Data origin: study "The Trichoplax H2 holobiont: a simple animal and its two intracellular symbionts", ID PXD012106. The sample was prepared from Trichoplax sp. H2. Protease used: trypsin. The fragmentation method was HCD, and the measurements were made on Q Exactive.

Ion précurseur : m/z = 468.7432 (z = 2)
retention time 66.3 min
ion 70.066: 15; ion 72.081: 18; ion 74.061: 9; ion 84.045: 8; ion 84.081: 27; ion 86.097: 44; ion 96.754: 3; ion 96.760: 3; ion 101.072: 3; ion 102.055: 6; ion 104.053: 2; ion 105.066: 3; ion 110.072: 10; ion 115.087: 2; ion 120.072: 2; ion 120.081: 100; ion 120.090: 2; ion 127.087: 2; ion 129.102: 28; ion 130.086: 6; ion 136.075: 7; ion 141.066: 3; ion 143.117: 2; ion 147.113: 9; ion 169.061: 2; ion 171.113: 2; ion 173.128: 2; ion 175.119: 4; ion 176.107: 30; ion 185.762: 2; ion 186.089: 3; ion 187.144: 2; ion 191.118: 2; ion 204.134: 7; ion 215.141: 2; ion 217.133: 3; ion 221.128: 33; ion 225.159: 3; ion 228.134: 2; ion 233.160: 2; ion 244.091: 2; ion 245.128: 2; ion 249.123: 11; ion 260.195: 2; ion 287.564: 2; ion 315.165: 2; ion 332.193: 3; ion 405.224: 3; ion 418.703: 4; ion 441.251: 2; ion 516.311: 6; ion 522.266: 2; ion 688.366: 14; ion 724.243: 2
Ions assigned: 120.081 = immonium F, 86.097 = immonium L/I, 221.128 = a2, 129.102 = y1-18, 84.081 = immonium K-17, 688.366 = y7, 249.123 = b2, 74.061 = immonium T, 147.113 = y1, 84.045 = immonium Q-17, 204.134 = y2, 516.311 = y5, 130.086 = y1-17, 186.089 = internal QG, 332.193 = y3, 101.072 = immonium Q, 244.091 = internal GDA, 315.165 = y3-17
Putative IDs: {"FTGDALQGK": "99%"}
Theoretical neutral mass: 935.4712 Da
Precursor mass error: +0.6 ppm
Bonds covered: 5 of 8
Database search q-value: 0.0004
Protein match: isoleucine--tRNA ligase (TRIADDRAFT_25814, B3RWY6)
Neutral mass: 935.472 Da
Residues whose order the peaks leave open: F1-T2, G3-D4, A5-L6